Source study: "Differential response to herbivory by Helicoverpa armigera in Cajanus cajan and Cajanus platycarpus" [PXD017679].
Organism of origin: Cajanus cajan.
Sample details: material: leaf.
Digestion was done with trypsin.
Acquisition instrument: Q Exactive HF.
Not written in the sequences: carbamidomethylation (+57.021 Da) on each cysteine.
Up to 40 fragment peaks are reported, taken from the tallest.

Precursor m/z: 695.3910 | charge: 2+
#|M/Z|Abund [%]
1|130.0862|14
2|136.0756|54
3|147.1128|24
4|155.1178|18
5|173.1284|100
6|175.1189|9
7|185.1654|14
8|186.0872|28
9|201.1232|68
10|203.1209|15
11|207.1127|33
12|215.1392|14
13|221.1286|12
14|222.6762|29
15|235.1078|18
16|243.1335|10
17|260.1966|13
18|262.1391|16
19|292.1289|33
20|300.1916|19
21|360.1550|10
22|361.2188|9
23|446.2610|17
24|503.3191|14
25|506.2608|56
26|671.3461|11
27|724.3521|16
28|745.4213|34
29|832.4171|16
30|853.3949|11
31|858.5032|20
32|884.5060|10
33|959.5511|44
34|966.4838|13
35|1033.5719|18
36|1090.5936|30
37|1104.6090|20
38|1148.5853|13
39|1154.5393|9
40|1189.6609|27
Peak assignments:
mz,ion
130.0862,y1-NH3
147.1128,y1
173.1284,a2
186.0872,int QG
201.1232,b2
215.1392,int TL
300.1916,b3
503.3191,y5
745.4213,y7
858.5032,y8
959.5511,y9
1090.5936,y10
1189.6609,y11
Match: TVVMTLNQGSLVK, secure, 99%
Calculated monoisotopic mass: 1388.7697 Da; Error: -1.6 ppm; Intensity explained: 46%; Measured neutral mass: 1388.767 Da; Residues whose order the peaks leave open: T1-V2, N7-Q8, G9-V12
Probably co-isolated: YAGMLEYDGELK, 2+, precursor 694.82. Ions: b2 235.1078, y2 260.1966, b3 292.1289, y4 446.2610, y6 724.3521, y7 853.3949, y8 966.4838, y10 1154.5393